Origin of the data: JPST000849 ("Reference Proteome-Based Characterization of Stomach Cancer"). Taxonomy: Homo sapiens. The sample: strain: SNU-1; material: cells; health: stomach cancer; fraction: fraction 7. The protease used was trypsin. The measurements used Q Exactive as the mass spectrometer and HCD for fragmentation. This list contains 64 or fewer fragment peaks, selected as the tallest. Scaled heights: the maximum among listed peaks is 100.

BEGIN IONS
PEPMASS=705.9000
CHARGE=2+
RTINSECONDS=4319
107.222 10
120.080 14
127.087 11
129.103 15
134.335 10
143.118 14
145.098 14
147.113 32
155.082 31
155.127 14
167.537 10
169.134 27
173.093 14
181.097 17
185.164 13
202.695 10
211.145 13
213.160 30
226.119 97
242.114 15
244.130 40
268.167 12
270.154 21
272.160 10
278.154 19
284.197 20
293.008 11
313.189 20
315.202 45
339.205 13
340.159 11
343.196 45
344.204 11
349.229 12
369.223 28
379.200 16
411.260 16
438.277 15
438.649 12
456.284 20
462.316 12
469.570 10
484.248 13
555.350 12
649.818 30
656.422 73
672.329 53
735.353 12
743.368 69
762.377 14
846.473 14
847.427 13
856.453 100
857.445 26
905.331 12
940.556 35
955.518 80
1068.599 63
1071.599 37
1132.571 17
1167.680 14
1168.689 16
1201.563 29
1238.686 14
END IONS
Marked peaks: [(155.127, "y(1)"), (270.154, "y(2)"), (369.223, "y(3)"), (484.248, "y(4)"), (672.329, "y(6)"), (743.368, "y(7)"), (856.453, "y(8)"), (955.518, "y(9)"), (1068.599, "y(10)"), (1167.680, "y(11)"), (173.093, "b(2)"), (244.130, "b(3)"), (343.196, "b(4)"), (456.284, "b(5)"), (555.350, "b(6)"), (155.082, "b(2)-H2O"), (226.119, "b(3)-H2O"), (438.277, "b(5)-H2O"), (145.098, "a(2)"), (315.202, "a(4)"), (185.164, "internal-VL-CO"), (213.160, "internal-VL"), (272.160, "internal-TAV"), (284.197, "internal-AVL"), (1168.689, "y(11) iso1")]
Proposed peptide: ATAVLVIASTDVDK[Label:13C(6)15N(2)] - 0.99
Modifications: a heavy SILAC label on K14
Elemental formula: C55[13C]6H107N13[15N]2O22
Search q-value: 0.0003
Taxon: Homo sapiens
Order taken from the database: A1-T2, S9-T10